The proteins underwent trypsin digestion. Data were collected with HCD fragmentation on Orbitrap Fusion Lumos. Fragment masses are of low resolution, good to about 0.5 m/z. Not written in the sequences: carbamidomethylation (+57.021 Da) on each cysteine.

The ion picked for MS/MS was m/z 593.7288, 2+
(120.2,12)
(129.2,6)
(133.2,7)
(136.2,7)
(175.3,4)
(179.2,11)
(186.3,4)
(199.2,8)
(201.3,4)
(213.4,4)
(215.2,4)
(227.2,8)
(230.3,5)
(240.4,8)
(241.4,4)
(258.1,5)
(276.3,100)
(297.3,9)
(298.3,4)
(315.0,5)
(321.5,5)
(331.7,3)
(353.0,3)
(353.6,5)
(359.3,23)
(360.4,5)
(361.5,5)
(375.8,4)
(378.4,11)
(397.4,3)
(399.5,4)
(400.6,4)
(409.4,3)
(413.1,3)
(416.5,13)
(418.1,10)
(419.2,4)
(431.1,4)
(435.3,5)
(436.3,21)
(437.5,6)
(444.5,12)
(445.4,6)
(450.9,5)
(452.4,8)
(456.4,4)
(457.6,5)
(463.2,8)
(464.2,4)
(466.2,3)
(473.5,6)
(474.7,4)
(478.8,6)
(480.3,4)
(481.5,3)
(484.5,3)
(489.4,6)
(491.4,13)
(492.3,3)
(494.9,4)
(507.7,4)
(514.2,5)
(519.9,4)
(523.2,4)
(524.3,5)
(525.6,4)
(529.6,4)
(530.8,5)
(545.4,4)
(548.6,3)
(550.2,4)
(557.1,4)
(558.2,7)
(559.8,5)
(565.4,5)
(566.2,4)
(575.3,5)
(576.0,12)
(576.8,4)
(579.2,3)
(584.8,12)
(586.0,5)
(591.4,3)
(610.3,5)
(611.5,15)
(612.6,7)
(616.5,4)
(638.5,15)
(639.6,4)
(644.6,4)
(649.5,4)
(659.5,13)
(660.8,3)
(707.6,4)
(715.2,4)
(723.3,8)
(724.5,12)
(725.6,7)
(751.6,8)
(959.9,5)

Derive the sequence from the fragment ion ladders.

The precursor ion at m/z 593.7288 carries charge 2+, so its neutral mass is 1185.443 Da.

y-ion series, C-terminus onward, starting at 19.018 (water plus a proton):
y1 179.2: +160.2 = C(+57.02)
y2 276.3: +97.1 = P
y3 436.3: +160.0 = C(+57.02)
Between the last y ion and the whole peptide (MH+): 750.2 = a gap (residues unknown)

From the N-terminus, the b series, with one proton (1.007) as its origin:
b? 378.4: +377.4 = a gap (residues unknown)
b? 491.4: +113.0 = L/I
b? 638.5: +147.1 = F
b? 751.6: +113.1 = L/I
Whole peptide (MH+, less water) minus the last b ion: 416.8 = a gap (residues unknown)

The steps fix <gap 377.4>LFLCPC, where a mass stands for residues that they leave open. Mass does not tell L from I, so L stands for either.

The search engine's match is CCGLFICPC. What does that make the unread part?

The gap of 377.4 is C(+57.02)C(+57.02)G, calculated 377.083.
Its calculated mass is 1185.444 Da, and the precursor gives 1185.443.

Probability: 0.98
Ions assigned:
179.2,y1
276.3,y2
436.3,y3
378.4,b3
491.4,b4
638.5,b5
751.6,b6
133.2,a1
584.8,prec-H2O++
120.2,imm(F)
437.5,y3 M+1
492.3,b4 M+1
639.6,b5 M+1